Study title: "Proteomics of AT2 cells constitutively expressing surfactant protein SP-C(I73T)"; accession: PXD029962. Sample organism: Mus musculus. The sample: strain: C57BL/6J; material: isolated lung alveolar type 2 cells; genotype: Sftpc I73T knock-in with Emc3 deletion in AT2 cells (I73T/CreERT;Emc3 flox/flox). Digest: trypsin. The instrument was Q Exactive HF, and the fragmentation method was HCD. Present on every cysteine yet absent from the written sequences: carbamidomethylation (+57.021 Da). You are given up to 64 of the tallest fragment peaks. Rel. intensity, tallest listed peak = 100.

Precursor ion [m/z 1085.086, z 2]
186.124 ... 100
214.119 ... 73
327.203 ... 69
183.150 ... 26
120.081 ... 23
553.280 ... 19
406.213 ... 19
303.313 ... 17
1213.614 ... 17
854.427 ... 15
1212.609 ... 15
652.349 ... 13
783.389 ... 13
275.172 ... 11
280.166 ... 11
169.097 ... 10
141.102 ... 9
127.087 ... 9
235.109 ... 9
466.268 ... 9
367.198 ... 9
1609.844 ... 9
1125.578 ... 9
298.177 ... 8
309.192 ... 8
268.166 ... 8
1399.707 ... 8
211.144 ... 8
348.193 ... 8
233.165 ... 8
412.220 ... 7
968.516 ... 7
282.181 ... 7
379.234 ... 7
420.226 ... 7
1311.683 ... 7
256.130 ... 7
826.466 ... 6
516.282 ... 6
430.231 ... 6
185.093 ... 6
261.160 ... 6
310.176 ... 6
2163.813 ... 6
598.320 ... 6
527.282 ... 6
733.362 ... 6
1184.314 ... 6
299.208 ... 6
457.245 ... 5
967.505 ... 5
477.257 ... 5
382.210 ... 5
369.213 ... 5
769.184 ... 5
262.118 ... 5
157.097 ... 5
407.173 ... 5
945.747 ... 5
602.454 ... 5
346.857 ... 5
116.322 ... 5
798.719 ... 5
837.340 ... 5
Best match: NVLFSPISVSSALAMVFMGAK (high, 90%)
PTMs: none
Elemental formula: C99H161N23O27S2
Calculated monoisotopic mass: 2168.1374 Da
Matched intensity: 70%
Backbone bonds with an ion: 12 of 20
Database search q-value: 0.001
Source protein: NK13 (Serpinb6b, O08804)
Taxon: Mus musculus
Residues the ladder does not order: N1-V2, F4-S8, S11-A12, G19-K21
Assigned peaks: immonium F 120.08; internal SP-CO 157.10; internal PI-CO 183.15; internal SP 185.09; a(2) 186.12; internal PI 211.14; b(2) 214.12; internal LF-CO 233.17; internal FS 235.11; internal LF 261.16; y(3) 275.17; internal SPI-H2O 280.17; internal SPI 298.18; a(3) 299.21; b(3)-H2O 309.19; b(3)-NH3 310.18; b(3) 327.20; internal LFS 348.19; y(4) 406.21; internal FMGA 407.17; b(4)-NH3 457.25; y(5) 553.28; y(6) 652.35; y(7) 783.39; y(8) 854.43; y(9) 967.51; y(11) 1125.58; y(12) 1212.61; y(12) isotope 1213.61; y(13) 1311.68